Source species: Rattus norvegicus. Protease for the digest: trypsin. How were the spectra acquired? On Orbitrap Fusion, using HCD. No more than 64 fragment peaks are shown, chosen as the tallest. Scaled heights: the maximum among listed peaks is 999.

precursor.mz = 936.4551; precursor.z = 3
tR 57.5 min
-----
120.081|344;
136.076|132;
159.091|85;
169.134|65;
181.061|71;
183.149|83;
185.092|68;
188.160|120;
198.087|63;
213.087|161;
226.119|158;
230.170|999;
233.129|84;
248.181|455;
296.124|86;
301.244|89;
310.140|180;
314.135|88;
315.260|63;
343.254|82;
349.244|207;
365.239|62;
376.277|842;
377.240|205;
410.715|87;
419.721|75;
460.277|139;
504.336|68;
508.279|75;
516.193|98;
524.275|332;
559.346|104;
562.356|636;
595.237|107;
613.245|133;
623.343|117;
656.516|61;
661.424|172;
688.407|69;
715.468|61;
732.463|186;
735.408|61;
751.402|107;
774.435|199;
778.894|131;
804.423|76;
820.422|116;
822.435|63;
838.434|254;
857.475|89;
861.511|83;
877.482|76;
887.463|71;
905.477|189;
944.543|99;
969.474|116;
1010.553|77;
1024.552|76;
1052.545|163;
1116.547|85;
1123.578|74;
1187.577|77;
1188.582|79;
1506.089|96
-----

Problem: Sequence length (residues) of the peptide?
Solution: Residue count: 20.

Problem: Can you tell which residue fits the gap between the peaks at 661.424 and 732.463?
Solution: With a residue mass of 71.037, alanine (A) matches the gap of 71.039.

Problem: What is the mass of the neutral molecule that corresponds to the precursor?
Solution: That works out to 2806.343 Da: (m/z − 1.00728) × 3.

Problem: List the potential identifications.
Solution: (+229.16)-FM(+15.99)VQSMFAPPDTSDM(+15.99)EAVWK(+229.16) (very high)

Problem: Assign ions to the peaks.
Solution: imm F at 120.081; imm W at 159.091; internal PD-28 at 185.092; internal PD at 213.087; cleaved tag at 230.170; internal PDT-18 at 296.124; internal PPD at 310.140; internal PDT at 314.135; a1 at 349.244; y1 at 376.277; b1 at 377.240; b2-64 at 460.277; internal PDTSD at 516.193; b2 at 524.275; b3-64 at 559.346; y2 at 562.356; internal PPDTSD at 613.245; b3 at 623.343; y3 at 661.424; y4 at 732.463; b4 at 751.402; b5-64 at 774.435; b5-18 at 820.422; b5 at 838.434; y5 at 861.511; b6-64 at 905.477; y6-64 at 944.543; b6 at 969.474; b7-64 at 1052.545; b7 at 1116.547; y7 at 1123.578; b8 at 1187.577; b8 M+1 at 1188.582

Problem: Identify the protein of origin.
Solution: Vesicle-associated membrane protein-associated protein B (Vapb, Q9Z269), residues 88 to 107.

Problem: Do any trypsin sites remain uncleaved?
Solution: No site was missed.

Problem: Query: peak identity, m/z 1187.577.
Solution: m/z 1187.577 is identified as b8, representing the first 8 residues (FMVQSMFA), charge 1+.